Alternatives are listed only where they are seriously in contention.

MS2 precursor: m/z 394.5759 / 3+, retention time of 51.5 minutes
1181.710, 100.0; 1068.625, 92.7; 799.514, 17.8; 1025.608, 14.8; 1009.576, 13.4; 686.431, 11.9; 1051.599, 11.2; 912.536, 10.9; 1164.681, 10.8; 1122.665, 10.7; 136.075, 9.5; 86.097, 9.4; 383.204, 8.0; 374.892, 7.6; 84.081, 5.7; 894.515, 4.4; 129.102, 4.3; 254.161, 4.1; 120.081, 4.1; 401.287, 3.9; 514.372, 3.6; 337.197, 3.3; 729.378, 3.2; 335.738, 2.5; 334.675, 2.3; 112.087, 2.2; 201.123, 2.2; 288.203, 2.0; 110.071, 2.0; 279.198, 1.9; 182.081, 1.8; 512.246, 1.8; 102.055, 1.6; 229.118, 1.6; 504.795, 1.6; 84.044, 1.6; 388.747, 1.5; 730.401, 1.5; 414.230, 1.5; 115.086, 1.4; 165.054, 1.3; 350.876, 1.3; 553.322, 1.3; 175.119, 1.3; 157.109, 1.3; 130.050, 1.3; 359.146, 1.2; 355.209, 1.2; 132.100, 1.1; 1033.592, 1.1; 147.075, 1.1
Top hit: RPEERLIRL - 0.80; else RPEELRLRI - 0.20
Peak assignments for the leading candidate: 132.100 y(1); 288.203 y(2); 401.287 y(3); 514.372 y(4); 335.738 y(5)++; 799.514 y(6); 1025.608 y(8); 254.161 b(2); 383.204 b(3); 512.246 b(4); 334.675 b(5)++; 894.515 b(7); 504.795 y(8)-NH3++; 1033.592 b(8)-NH3; 355.209 a(3); 1181.710 precursor; 84.044 imm. E-H2O; 86.097 imm. L/I; 102.055 imm. E; 112.087 imm. R-NH3

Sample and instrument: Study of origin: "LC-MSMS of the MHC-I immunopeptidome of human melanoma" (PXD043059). Sample origin: Homo sapiens. Sample conditions: extract: MHC class I immunoprecipitated peptides. The experiment did not involve protease digestion of the sample. For these measurements the instrument was orbitrap.